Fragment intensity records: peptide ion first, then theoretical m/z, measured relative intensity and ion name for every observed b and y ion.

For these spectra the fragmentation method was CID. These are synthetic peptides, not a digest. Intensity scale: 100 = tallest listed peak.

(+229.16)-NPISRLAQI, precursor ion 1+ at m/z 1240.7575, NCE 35
344.213 <1> "b1+"
441.266 <8> "b2+"
554.350 <31> "b3+"
600.383 <6> "y5+"
641.382 <20> "b4+"
687.415 <9> "y6+"
797.483 <49> "b5+"
800.499 <1> "y7+"
897.552 <56> "y8+"
910.567 <14> "b6+"
981.604 <41> "b7+"
1109.663 <100> "b8+"

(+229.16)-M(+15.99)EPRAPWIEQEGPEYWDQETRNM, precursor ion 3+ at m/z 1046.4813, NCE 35
506.248 <7> "b2+"
521.250 <14> "y4+"
734.812 <7> "y11++"
742.382 <7> "b10++"
778.351 <64> "y6+"
806.903 <29> "b11++"
835.414 <14> "b12++"
893.378 <14> "y7+"
948.462 <21> "b14++"
1012.936 <14> "y16++"
1029.993 <7> "b15++"
1079.458 <14> "y8+"
1180.546 <71> "b17++"
1242.521 <21> "y9+"
1244.576 <7> "b18++"
1309.097 <14> "b19++"
1316.598 <100> "y21++"
1468.616 <7> "y11+"
1483.756 <7> "b10+"
1525.638 <29> "y12+"

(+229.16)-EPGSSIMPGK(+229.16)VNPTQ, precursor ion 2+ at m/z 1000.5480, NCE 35
345.177 <3> "y3+"
359.213 <30> "b1+"
456.266 <2> "b2+"
459.220 <3> "y4+"
513.287 <4> "b3+"
535.314 <2> "y8++"
600.319 <5> "b4+"
600.834 <2> "y9++"
687.351 <14> "b5+"
721.908 <33> "b10++"
744.408 <1> "y12++"
771.442 <38> "b11++"
772.919 <8> "y13++"
800.435 <29> "b6+"
821.445 <37> "y14++"
828.463 <79> "b12++"
876.990 <8> "b13++"
915.546 <4> "y6+"
927.513 <50> "b14++"
931.476 <67> "b7+"
972.568 <7> "y7+"
1028.528 <2> "b8+"
1069.620 <100> "y8+"
1085.550 <4> "b9+"
1200.661 <30> "y9+"
1313.745 <7> "y10+"
1400.777 <7> "y11+"
1442.808 <5> "b10+"
1487.809 <2> "y12+"
1541.876 <8> "b11+"
1544.830 <2> "y13+"
1641.883 <44> "y14+"
1655.919 <8> "b12+"

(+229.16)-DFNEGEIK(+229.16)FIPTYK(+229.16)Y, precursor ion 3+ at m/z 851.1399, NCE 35
345.197 <8> "b1+"
492.266 <2> "b2+"
539.339 <7> "y2+"
606.308 <5> "b3+"
696.382 <30> "b8++"
702.402 <7> "y3+"
735.351 <8> "b4+"
759.460 <19> "y8++"
769.916 <100> "b9++"
792.373 <6> "b5+"
803.450 <5> "y4+"
816.002 <23> "y9++"
826.458 <72> "b10++"
874.985 <2> "b11++"
880.524 <2> "y10++"
900.503 <94> "y5+"
909.034 <14> "y11++"
921.415 <15> "b6+"
925.509 <2> "b12++"
973.556 <2> "y12++"
1013.587 <13> "y6+"
1030.577 <6> "y13++"
1034.499 <6> "b7+"
1104.111 <11> "y14++"
1160.655 <12> "y7+"
1391.757 <1> "b8+"
1538.826 <2> "b9+"
1651.910 <3> "b10+"

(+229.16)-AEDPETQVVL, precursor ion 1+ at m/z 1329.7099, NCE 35
430.250 <4> "b2+"
545.277 <74> "b3+"
771.372 <10> "b5+"
785.440 <6> "y7+"
872.420 <7> "b6+"
1000.478 <38> "b7+"
1099.547 <84> "b8+"
1198.615 <100> "b9+"

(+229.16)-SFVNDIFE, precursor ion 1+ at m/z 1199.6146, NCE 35
464.271 <6> "b2+"
563.339 <11> "b3+"
677.382 <10> "b4+"
792.409 <100> "b5+"
905.493 <54> "b6+"
1052.561 <44> "b7+"